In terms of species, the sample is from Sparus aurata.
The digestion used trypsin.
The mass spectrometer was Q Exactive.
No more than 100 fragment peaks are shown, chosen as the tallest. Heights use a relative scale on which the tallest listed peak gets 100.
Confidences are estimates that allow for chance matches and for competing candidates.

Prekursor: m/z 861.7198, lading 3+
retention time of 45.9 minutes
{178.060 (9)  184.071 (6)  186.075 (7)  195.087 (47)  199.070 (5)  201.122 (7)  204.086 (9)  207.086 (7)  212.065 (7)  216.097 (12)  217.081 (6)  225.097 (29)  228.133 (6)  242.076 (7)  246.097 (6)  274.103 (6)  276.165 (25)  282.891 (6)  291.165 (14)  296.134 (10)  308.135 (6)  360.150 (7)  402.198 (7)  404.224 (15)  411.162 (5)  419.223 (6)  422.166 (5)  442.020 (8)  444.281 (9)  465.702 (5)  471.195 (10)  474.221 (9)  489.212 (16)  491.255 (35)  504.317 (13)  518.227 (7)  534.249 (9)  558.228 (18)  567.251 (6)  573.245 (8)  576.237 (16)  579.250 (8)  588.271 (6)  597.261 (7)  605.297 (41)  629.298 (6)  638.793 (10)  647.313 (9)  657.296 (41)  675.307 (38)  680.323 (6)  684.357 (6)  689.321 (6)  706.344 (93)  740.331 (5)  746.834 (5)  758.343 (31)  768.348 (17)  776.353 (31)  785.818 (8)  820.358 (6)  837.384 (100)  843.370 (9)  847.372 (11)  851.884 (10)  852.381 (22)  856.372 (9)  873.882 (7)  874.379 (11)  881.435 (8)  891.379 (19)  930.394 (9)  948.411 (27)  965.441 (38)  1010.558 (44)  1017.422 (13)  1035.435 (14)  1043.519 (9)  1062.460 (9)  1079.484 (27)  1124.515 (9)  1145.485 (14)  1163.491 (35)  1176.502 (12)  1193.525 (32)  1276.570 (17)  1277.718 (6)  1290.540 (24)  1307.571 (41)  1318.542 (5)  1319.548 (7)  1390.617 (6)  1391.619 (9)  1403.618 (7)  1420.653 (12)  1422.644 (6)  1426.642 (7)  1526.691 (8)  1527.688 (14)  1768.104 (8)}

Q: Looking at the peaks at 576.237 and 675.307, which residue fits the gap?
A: Between the peaks lies a gap of 99.070, matching valine (V), for which the residue mass is 99.068.

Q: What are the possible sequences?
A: HSTYSVTN(deam)GSQLNNNQMTNSQTR
Estimated probability: 0.99

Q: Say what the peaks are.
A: 276.165 (y2) | 404.224 (y3) | 491.255 (y4) | 605.297 (y5) | 706.344 (y6) | 837.384 (y7) | 965.441 (y8) | 1079.484 (y9) | 1193.525 (y10) | 1307.571 (y11) | 1420.653 (y12) | 225.097 (b2) | 576.237 (b5) | 675.307 (b6) | 776.353 (b7) | 891.379 (b8) | 1035.435 (b10) | 1163.491 (b11) | 1276.570 (b12) | 638.793 (b12^2) | 1390.617 (b13) | 873.882 (b16^2) | 588.271 (y5-NH3) | 689.321 (y6-NH3) | 820.358 (y7-NH3) | 474.221 (y8-H2O^2) | 1062.460 (y9-NH3) | 1176.502 (y10-NH3) | 1290.540 (y11-NH3) | 1403.618 (y12-NH3) | 207.086 (b2-H2O) | 308.135 (b3-H2O) | 471.195 (b4-H2O) | 558.228 (b5-H2O) | 657.296 (b6-H2O) | 758.343 (b7-H2O) | 930.394 (b9-H2O) | 465.702 (b9-H2O^2) | 1017.422 (b10-H2O) | 1145.485 (b11-H2O) | 573.245 (b11-H2O^2) | 647.313 (a6) | 199.070 (TN(deam)-H2O internal) | 201.122 (VT internal) | 216.097 (SQ internal) | 217.081 (TN(deam) internal) | 228.133 (LN internal) | 274.103 (TN(deam)G internal) | 874.379 (b16^2 M+1) | 1391.619 (b13 M+1)

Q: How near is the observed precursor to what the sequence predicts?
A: Calculation gives m/z 861.7211, hence an error of -1.5 ppm.